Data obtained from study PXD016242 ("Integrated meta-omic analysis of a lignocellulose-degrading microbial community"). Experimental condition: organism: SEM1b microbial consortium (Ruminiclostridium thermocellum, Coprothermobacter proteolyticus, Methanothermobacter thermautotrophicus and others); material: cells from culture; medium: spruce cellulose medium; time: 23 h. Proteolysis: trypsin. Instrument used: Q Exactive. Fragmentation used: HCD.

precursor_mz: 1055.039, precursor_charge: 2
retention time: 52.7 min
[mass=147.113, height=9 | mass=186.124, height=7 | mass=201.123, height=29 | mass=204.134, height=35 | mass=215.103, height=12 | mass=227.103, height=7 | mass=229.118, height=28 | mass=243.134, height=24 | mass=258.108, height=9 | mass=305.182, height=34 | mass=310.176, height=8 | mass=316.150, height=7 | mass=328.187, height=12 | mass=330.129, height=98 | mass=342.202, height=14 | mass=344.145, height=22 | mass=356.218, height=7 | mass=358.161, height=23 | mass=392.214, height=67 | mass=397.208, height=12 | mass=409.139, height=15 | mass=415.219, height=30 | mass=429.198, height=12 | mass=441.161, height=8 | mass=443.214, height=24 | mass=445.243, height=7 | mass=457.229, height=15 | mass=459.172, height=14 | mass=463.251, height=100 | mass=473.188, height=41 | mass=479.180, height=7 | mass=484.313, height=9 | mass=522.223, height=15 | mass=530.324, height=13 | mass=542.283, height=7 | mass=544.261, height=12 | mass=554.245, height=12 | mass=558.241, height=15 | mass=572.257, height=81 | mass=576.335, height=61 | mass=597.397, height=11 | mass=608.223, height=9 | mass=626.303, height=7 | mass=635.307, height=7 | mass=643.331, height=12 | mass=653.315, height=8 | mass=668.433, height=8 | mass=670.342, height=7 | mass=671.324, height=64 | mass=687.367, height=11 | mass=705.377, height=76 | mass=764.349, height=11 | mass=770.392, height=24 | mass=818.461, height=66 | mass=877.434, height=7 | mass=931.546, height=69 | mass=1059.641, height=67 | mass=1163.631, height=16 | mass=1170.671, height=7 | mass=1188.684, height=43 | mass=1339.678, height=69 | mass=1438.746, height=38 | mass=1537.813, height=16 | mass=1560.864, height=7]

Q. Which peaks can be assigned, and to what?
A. y5+ 463.251, b3+ 330.129, b5+ 572.257, y7+ 705.377, y9+ 931.546, y12+ 1339.678, y10+ 1059.641, y4+ 392.214, y8+ 818.461, b6+ 671.324, y6+ 576.335, y11+ 1188.684, DDIE internal 473.188, y13+ 1438.746, y2+ 204.134, y3+ 305.182, a4+ 415.219, DI-CO internal 201.123, DI internal 229.118, b4+ 443.214, IE internal 243.134, b7+ 770.392, DIE internal 358.161, DDI internal 344.145, y14+ 1537.813, C(triox)EKL internal 522.223, DIEV internal 457.229, C(triox)EK internal 409.139, IEV internal 342.202, y10++ 530.324, b5-H2O+ 554.245, a5+ 544.261, EVV internal 328.187, a6+ 643.331, b2+ 215.103, y7-H2O+ 687.367, EKLL internal 484.313, y1+ 147.113, b6-H2O+ 653.315, EVV-H2O internal 310.176, y2-H2O+ 186.124, y11-H2O+ 1170.671, y12++ 670.342, EVVC(triox) internal 479.180, LLE internal 356.218, y5-H2O+ 445.243

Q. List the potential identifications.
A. VDDIEVVC(triox)EKLLEIASTGK - 0.90

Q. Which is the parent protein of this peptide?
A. Pyruvate flavodoxin/ferredoxin oxidoreductase domain protein (Cthe_2392, A3DI15, Acetivibrio thermocellus), residues 364 to 382.

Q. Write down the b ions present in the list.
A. b2, b3, b4, b5, b6 and b7.

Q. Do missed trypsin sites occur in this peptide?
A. 1 in total, after K10.